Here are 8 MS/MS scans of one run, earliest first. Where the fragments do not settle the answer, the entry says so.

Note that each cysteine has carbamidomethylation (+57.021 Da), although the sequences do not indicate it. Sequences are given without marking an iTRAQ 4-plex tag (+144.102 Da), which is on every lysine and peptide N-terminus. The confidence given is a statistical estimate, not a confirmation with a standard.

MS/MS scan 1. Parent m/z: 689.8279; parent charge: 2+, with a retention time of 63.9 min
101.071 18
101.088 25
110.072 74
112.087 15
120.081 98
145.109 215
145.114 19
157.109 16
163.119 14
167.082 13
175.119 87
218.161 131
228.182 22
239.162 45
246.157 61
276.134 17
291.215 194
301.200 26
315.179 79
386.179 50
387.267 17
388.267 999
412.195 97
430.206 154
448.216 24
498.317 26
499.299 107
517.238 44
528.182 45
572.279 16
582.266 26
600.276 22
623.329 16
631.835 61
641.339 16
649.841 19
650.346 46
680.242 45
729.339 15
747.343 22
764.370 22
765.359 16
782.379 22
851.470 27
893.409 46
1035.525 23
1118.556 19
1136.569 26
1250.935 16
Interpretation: TS(ph)DSTFQPK
ID confidence: high, 98%
Source protein: Protein prune homolog 2 (Prune2, Q52KR3)
Identified fragments: y1 291.215 | y2 388.267 | y6 851.470 | b1 246.157 | b3 528.182 | y3-H2O 498.317 | y3-NH3 499.299 | y8-H3PO4 1035.525 | b2-H3PO4 315.179 | b3-H3PO4 430.206 | b4-H3PO4 517.238 | b6-H3PO4 765.359 | b7-H3PO4 893.409 | a1 218.161 | internal FQ 276.134 | imm(Q) 101.071 | imm(F) 120.081 | tag ion 145.109

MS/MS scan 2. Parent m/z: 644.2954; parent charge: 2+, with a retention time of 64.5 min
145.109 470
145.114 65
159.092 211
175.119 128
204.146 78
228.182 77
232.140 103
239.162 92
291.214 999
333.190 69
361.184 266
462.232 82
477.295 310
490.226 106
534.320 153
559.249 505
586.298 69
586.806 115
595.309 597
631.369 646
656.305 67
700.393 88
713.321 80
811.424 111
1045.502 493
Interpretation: SEES(ph)PGWK
ID confidence: high, 99%
Source protein: RRP15-like protein (Rrp15, Q9CYX7)
Identified fragments: y1 291.214 | y2 477.295 | y3 534.320 | y4 631.369 | b1 232.140 | b2 361.184 | b3 490.226 | y5-H3PO4 700.393 | b4-H3PO4 559.249 | b5-H3PO4 656.305 | b6-H3PO4 713.321 | a1 204.146 | a2 333.190 | a3 462.232 | p-H3PO4 2+ 595.309 | imm(W) 159.092 | tag ion 145.109

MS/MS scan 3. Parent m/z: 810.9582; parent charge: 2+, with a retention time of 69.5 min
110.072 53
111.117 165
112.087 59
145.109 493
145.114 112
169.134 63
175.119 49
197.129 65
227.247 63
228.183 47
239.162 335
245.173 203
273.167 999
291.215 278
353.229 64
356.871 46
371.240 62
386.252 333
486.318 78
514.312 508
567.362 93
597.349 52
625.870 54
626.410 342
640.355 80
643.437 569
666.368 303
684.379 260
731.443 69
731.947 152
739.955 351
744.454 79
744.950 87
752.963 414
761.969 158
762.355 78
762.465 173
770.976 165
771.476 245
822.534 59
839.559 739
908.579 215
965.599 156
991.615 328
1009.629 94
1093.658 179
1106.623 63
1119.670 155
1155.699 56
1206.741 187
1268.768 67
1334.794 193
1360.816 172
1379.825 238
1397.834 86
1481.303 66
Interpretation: QIQTS(ph)PVPVRK
ID confidence: fairly high, 95%
Identified fragments: y1 291.215 | y4 643.437 | y6 839.559 | b1 273.167 | b2 386.252 | b3 514.312 | y4-NH3 626.410 | y6-NH3 822.534 | y7-H3PO4 908.579 | y8-H3PO4 1009.629 | y10-NH3 2+ 666.368 | b4-H2O 597.349 | b5-H3PO4 684.379 | a1 245.173 | a3 486.318 | p-H3PO4 2+ 761.969 | internal PV-CO 169.134 | internal PV 197.129 | internal PVR 353.229 | imm(R-NH3) 112.087 | tag ion 145.109 | p-H3PO4 2+ isotope 762.465

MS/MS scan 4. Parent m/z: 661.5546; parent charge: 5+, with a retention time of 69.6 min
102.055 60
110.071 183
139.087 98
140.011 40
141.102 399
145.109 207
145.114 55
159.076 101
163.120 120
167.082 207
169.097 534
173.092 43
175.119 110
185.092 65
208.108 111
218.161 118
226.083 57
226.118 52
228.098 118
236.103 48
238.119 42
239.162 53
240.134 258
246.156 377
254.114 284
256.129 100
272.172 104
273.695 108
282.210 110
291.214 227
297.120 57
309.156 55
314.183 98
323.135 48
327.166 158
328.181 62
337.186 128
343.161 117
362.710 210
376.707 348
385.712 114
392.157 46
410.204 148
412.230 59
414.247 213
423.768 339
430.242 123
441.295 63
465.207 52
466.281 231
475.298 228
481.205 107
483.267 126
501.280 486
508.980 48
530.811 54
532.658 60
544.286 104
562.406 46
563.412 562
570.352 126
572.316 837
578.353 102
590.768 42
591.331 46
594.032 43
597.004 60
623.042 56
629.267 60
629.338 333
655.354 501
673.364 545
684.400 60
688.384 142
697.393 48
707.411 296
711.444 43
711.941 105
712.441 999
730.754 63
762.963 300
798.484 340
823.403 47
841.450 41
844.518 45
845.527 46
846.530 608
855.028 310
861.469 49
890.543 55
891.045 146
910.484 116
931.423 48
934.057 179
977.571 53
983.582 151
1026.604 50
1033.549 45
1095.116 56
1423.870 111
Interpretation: TPSAATPAASSS(ph)PSSALATPAKHPADKK
ID confidence: low, 50%
Close rivals: TPSAATPAAS(ph)SSPSSALATPAKHPADKK [very low, 30%]; TPSAATPAASS(ph)SPSSALATPAKHPADKK [very low, 15%]
Positional isomers that this scan does not fully resolve.
Source protein: Transcription factor SOX-4 (Sox4, Q06831)
Identified fragments, taking the likeliest candidate: y1 291.214 | y2 563.412 | y2 2+ 282.210 | y5 846.530 | y5 2+ 423.768 | y6 983.582 | y9 1423.870 | y9 2+ 712.441 | y9 3+ 475.298 | y10 2+ 762.963 | y10 3+ 508.980 | y11 2+ 798.484 | y11 3+ 532.658 | y12 2+ 855.028 | y12 3+ 570.352 | y13 2+ 890.543 | y13 3+ 594.032 | y14 2+ 934.057 | y14 3+ 623.042 | y15 2+ 977.571 | y16 3+ 684.400 | b1 246.156 | b3 430.242 | b4 501.280 | b5 572.316 | b6 673.364 | b8 841.450 | y2-NH3 2+ 273.695 | b3-H2O 412.230 | b4-H2O 483.267 | b6-H2O 655.354 | a1 218.161 | internal PA-CO 141.102 | internal SA 159.076 | internal PS-H2O 167.082 | internal PA 169.097 | internal AT 173.092 | internal PS 185.092 | internal PSA-H2O 238.119 | internal PAA 240.134 | internal PSA 256.129 | internal PSAA 327.166 | internal PSSA 343.161 | internal PAK 441.295 | internal PAKH 578.353 | imm(H) 110.071 | tag ion 145.109

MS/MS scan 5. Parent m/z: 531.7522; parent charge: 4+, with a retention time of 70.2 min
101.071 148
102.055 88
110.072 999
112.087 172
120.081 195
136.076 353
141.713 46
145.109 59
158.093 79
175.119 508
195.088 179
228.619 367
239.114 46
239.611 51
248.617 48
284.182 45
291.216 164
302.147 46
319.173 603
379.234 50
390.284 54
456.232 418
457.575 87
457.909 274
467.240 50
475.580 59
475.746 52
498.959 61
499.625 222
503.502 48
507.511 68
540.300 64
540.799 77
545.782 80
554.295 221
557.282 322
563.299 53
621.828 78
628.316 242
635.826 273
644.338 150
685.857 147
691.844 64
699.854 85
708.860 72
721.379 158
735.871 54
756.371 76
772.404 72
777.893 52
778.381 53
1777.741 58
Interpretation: FRFS(ph)GRTEYQATHGSR
ID confidence: low, 60%
Close rivals: FRFSGRT(ph)EYQATHGSR [very low, 35%]
Positional isomers that this scan does not fully resolve.
Source protein: Band 4.1-like protein 4B (Epb41l4b, Q9JMC8)
Identified fragments, taking the likeliest candidate: y1 175.119 | y3 319.173 | y4 456.232 | y4 2+ 228.619 | y5 557.282 | y6 628.316 | y7 756.371 | y1-NH3 158.093 | y3-NH3 302.147 | b8-H3PO4 2+ 554.295 | b9-H3PO4 2+ 635.826 | b10-H3PO4 2+ 699.854 | internal HG 195.088 | internal TH 239.114 | imm(Q) 101.071 | imm(E) 102.055 | imm(H) 110.072 | imm(R-NH3) 112.087 | imm(F) 120.081 | imm(Y) 136.076 | tag ion 145.109

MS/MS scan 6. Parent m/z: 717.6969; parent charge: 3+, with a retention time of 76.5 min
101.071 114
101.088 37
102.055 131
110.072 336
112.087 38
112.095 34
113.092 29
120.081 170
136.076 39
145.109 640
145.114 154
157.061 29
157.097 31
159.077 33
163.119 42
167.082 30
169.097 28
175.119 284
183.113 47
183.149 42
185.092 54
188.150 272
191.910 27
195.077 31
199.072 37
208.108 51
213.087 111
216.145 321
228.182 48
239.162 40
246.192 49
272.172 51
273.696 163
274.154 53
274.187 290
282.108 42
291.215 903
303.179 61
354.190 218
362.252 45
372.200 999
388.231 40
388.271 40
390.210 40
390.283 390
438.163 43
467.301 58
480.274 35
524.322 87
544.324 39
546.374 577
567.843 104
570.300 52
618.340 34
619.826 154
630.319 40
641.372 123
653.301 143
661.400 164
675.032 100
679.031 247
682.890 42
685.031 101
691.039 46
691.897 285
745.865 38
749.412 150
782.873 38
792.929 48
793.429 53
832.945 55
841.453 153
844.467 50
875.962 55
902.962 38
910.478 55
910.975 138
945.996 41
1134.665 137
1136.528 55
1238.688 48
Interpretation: ASS(ph)PSDTFSNKDGVVK
ID confidence: fairly high, 95%
Identified fragments: y1 291.215 | y2 390.283 | y4 546.374 | y5 661.400 | y6 2+ 467.301 | y7 2+ 524.322 | y8 1134.665 | y8 2+ 567.843 | y9 2+ 641.372 | y10 2+ 691.897 | y11 2+ 749.412 | y12 2+ 792.929 | y13 2+ 841.453 | b1 216.145 | b2 303.179 | y1-NH3 274.187 | y10-H2O 2+ 682.890 | y13-NH3 2+ 832.945 | y14-H3PO4 2+ 875.962 | b3-H3PO4 372.200 | b13-H3PO4 2+ 782.873 | a1 188.150 | p-H3PO4 3+ 685.031 | internal GV 157.097 | internal PS-H2O 167.082 | internal PS 185.092 | internal KD 388.231 | internal KDGV 544.324 | imm(F) 120.081 | tag ion 145.109 | y12 2+ isotope 793.429

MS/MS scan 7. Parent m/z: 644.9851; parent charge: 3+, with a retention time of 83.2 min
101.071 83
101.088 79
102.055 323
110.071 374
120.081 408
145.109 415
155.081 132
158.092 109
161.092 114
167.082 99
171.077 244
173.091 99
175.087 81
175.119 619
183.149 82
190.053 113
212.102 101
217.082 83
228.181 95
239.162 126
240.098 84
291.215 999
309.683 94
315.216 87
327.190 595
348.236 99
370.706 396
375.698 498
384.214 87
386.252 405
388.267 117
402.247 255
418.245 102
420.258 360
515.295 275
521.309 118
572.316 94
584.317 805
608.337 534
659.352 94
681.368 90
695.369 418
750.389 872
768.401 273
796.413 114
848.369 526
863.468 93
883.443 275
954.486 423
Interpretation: LGAES(ph)PSIASTSSTEK
ID confidence: high, 99%
Source protein: Plakophilin-4 (Pkp4, Q68FH0)
Identified fragments: y1 291.215 | y2 420.258 | y3 521.309 | y4 608.337 | y5 695.369 | y6 796.413 | y7 883.443 | y8 954.486 | b2 315.216 | b3 386.252 | b4 515.295 | y2-H2O 402.247 | b5-H3PO4 584.317 | b6-H3PO4 681.368 | b7-H3PO4 768.401 | b7-H2O 848.369 | imm(E) 102.055 | tag ion 145.109

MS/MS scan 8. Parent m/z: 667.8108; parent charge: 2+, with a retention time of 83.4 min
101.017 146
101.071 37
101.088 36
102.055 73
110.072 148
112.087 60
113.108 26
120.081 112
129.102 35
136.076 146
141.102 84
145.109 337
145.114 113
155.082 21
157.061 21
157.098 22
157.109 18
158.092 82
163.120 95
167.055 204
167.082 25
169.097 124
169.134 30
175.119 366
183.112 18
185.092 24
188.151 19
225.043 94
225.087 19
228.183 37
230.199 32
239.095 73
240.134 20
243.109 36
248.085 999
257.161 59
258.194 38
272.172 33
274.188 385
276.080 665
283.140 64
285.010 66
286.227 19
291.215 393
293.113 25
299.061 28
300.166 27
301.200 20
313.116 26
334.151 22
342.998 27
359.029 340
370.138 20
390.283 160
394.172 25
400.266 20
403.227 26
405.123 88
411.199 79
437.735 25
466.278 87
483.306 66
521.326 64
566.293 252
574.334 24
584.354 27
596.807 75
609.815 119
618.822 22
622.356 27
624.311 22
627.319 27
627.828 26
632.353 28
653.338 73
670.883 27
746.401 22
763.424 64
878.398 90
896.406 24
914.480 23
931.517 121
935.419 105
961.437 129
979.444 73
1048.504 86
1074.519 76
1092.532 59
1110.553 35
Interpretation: LTS(ph)QDYEVR
ID confidence: low, 55%
Close rivals: LT(ph)SQDYEVR [low, 45%]
Positional isomers that this scan does not fully resolve.
Source protein: Chromodomain-helicase-DNA-binding protein 8 (Chd8, Q09XV5)
Identified fragments, taking the likeliest candidate: y1 175.119 | y2 274.188 | y3 403.227 | y4 566.293 | b1 258.194 | y1-H2O 157.109 | y1-NH3 158.092 | y2-NH3 257.161 | y7-H3PO4 878.398 | y8-H3PO4 979.444 | a1 230.199 | p-H3PO4 2+ 618.822 | imm(Q) 101.071 | imm(E) 102.055 | imm(R-NH3) 112.087 | imm(Y) 136.076 | tag ion 145.109

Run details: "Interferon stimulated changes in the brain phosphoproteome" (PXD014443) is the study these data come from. Sample from Mus musculus. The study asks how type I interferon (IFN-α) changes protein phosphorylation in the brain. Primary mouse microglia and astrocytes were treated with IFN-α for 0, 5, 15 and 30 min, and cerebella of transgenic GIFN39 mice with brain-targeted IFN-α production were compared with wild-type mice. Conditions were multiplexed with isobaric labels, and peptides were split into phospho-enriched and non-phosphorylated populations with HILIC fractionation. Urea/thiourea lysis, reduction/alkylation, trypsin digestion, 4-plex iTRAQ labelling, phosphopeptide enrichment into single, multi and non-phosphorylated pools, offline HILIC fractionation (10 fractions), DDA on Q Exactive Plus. Sample conditions: material: primary astrocytes; extract: singly phosphorylated peptides; fraction: 2. Cleaved with trypsin.